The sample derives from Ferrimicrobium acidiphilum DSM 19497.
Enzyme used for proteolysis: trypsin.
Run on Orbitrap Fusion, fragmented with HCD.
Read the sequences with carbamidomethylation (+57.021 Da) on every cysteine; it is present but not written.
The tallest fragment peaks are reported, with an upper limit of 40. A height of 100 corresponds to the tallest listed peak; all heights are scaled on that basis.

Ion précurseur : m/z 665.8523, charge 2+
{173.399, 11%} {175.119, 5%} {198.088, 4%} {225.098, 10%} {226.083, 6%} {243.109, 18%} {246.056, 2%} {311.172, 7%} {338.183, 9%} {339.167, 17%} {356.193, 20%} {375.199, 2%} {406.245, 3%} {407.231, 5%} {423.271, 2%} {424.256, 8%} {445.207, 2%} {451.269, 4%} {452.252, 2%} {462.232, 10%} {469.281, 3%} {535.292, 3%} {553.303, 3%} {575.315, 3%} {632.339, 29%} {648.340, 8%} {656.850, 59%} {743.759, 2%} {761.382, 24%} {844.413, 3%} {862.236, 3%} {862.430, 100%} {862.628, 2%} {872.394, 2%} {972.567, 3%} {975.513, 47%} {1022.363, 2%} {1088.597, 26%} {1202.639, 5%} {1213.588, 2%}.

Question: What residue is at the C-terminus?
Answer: Residue: arginine (R).

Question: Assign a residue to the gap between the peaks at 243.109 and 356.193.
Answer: Observed difference: 113.084. Matching residue: leucine or isoleucine (L/I). Residue mass: 113.084.

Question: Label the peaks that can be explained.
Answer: y1 = 175.12, b2-H2O = 225.10, b2-NH3 = 226.08, b2 = 243.11, b3-H2O = 338.18, b3-NH3 = 339.17, b3 = 356.19, y3 = 375.20, y4-NH3 = 445.21, b4-H2O = 451.27, b4-NH3 = 452.25, y4 = 462.23, b4 = 469.28, b5-NH3 = 553.30, y5 = 575.32, y6 = 632.34, p-H2O^2 = 656.85, y7 = 761.38, y8-H2O = 844.41, y8 = 862.43, y9 = 975.51, y10 = 1088.60, y11 = 1202.64

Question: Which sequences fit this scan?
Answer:
* QNLITEGISAER 0.99